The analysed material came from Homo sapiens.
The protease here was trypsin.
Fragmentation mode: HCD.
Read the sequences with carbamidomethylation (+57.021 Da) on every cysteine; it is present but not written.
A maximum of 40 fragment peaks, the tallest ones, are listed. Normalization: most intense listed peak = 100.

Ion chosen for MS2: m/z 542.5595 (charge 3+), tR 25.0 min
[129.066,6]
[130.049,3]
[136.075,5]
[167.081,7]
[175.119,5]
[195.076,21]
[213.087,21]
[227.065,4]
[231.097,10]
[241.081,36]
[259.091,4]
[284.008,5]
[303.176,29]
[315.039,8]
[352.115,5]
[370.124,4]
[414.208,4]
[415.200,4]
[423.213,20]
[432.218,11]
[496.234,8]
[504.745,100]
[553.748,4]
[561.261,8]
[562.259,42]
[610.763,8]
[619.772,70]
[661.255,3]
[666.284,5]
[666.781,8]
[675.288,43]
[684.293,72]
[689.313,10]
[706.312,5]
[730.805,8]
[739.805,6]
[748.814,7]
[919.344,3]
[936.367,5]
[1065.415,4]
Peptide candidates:
* EEEDDYRQEEQR - 99%
Elemental formula: C64H96N20O30
Share of listed intensity explained: 81%
Cleavages seen: 11 of 11
Species: Homo sapiens
Measured neutral mass: 1624.657 Da
Order not shown by the fragments: none
Fragment assignments:
y7^2 504.75
y10^2 684.29
y9^2 619.77
y10-H2O^2 675.29
y8^2 562.26
b2-H2O 241.08
y2 303.18
y6^2 423.21
y3 432.22
y5 689.31
a2 231.10
y4 561.26
y7-NH3^2 496.23
y9-H2O^2 610.76
y11^2 748.81
y11-H2O^2 739.81
y1 175.12
Y immonium 136.08
b8 1065.42
y3-H2O 414.21
y8-NH3^2 553.75
b3-H2O 370.12
b2 259.09
b7-H2O 919.34